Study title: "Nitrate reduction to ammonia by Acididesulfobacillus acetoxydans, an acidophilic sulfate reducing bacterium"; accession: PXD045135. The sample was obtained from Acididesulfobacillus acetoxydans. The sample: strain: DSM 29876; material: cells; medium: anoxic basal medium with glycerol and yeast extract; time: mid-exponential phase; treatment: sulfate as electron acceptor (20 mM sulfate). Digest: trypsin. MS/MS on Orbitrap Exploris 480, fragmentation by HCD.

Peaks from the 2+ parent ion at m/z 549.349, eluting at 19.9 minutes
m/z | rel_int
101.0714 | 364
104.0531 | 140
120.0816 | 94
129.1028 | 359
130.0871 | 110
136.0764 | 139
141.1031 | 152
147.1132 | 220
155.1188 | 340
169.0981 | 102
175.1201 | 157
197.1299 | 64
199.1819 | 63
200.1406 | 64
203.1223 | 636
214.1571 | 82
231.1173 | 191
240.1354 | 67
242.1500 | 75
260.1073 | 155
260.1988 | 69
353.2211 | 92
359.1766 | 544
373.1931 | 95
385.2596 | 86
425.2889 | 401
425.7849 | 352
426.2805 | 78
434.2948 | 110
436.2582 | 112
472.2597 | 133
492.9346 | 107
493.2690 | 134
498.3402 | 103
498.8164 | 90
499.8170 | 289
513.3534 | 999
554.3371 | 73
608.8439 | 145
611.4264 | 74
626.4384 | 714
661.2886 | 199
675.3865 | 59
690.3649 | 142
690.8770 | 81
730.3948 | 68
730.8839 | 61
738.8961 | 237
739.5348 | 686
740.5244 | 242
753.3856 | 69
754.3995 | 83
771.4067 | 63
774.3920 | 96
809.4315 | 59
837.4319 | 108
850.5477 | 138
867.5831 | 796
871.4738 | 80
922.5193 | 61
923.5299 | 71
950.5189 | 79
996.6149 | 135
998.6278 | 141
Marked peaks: 147.1132 y1 +K; 513.3534 y4 +PIR; 626.4384 y5 +L; 867.5831 y7 +QI; 434.2948 y7^2; 998.6278 y8 +M; 499.8170 y8^2; 231.1173 b2 +VM; 359.1766 b3 +Q; 472.2597 b4 +I; 129.1028 y1-H2O; 130.0871 y1-NH3; 850.5477 y7-NH3; 425.7849 y7-NH3^2; 203.1223 a2; 214.1571 internal-QI-CO; 242.1500 internal-QI; 260.1073 internal-MQ; 373.1931 internal-MQI; 101.0714 imm Q; 104.0531 imm M
Plausible peptides:
1. VMQILPIRK	99%
Calculated mass: 1096.6791 Da | Backbone bonds with an ion: 6 of 8 | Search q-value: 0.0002 | Source protein: 4-hydroxybutyrate coenzyme A transferase (DEACI_1118, A0A8S0Y2A6) | Organism: Acididesulfobacillus acetoxydans | Measured neutral mass: 1096.683 Da